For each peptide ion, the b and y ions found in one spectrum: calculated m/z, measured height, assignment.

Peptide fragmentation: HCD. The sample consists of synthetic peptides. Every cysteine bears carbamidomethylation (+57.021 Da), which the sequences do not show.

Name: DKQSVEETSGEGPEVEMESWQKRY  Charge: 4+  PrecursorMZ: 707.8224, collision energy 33
(182.081 330) [y1]; (244.129 220) [b2]; (338.182 230) [y2];
(344.169 30) [b6^2+]; (372.188 220) [b3]; (390.711 30) [y5^2+];
(408.690 40) [b7^2+]; (434.227 120) [y6^2+]; (459.220 170) [b4];
(466.277 180) [y3]; (498.749 60) [y7^2+]; (527.917 260) [y12^3+];
(546.924 70) [y13^3+]; (558.288 260) [b5]; (564.269 190) [y8^2+];
(594.336 200) [y4]; (628.790 310) [y9^2+]; (678.324 470) [y10^2+];
(687.331 220) [b6]; (742.846 230) [y11^2+]; (780.415 150) [y5];
(791.372 809) [y12^2+]; (816.373 210) [b7]; (819.883 999) [y13^2+];
(867.447 400) [y6]; (884.404 190) [y14^2+]; (912.915 490) [y15^2+];
(917.421 70) [b8]; (956.431 340) [y16^2+]; (996.490 280) [y7];
(1006.955 110) [y17^2+]; (1061.475 50) [b10]; (1127.530 280) [y8];
(1256.573 290) [y9]; (1355.641 70) [y10]

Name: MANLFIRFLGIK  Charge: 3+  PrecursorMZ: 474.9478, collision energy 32
(147.113 340) [y1]; (203.085 110) [b2]; (260.197 80) [y2];
(317.128 50) [b3]; (317.218 190) [y3]; (423.782 50) [y7^2+];
(497.316 190) [y8^2+]; (553.858 220) [y9^2+]; (610.879 599) [y10^2+];
(646.398 999) [y11^2+]; (733.472 200) [y6]; (846.556 140) [y7];
(993.624 250) [y8]; (1106.708 80) [y9]; (1163.639 40) [b10]

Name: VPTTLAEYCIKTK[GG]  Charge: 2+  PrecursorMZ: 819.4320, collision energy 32
(197.128 260) [b2]; (261.156 150) [y1]; (298.176 140) [b3];
(399.224 140) [b4]; (490.298 360) [y3]; (603.382 160) [y4];
(763.413 270) [y5]; (769.898 380) [y12^2+]; (926.476 539) [y6];
(1055.519 500) [y7]; (1126.556 999) [y8]; (1239.640 310) [y9];
(1340.688 350) [y10]; (1441.736 430) [y11]

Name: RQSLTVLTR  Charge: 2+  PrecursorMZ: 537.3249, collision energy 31
(175.119 999) [y1]; (276.167 87) [y2]; (285.167 65) [b2];
(343.203 22) [b6^2+]; (389.251 87) [y3]; (399.745 43) [b7^2+];
(450.269 130) [b8^2+]; (485.283 43) [b4]; (488.319 65) [y4];
(586.331 217) [b5]; (589.367 109) [y5]; (685.399 586) [b6];
(702.451 109) [y6]; (789.483 304) [y7]; (798.483 434) [b7];
(899.531 391) [b8]; (917.541 586) [y8]

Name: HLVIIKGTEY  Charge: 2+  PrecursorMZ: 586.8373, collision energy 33
(182.081 70) [y1]; (251.150 999) [b2]; (311.124 20) [y2];
(350.219 250) [b3]; (381.255 10) [b7^2+]; (431.779 30) [b8^2+];
(463.303 210) [b4]; (496.300 50) [b9^2+]; (576.387 130) [b5];
(597.288 260) [y5]; (704.482 10) [b6]; (710.372 110) [y6];
(761.503 10) [b7]; (823.456 80) [y7]; (922.524 200) [y8];
(1035.609 50) [y9]

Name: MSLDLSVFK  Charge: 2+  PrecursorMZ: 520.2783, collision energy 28
(147.113 100) [y1]; (219.080 340) [b2]; (294.181 130) [y2];
(393.250 30) [y3]; (411.242 30) [y7^2+]; (447.191 40) [b4];
(480.282 110) [y4]; (593.366 190) [y5]; (708.393 460) [y6];
(821.477 649) [y7]; (908.509 999) [y8]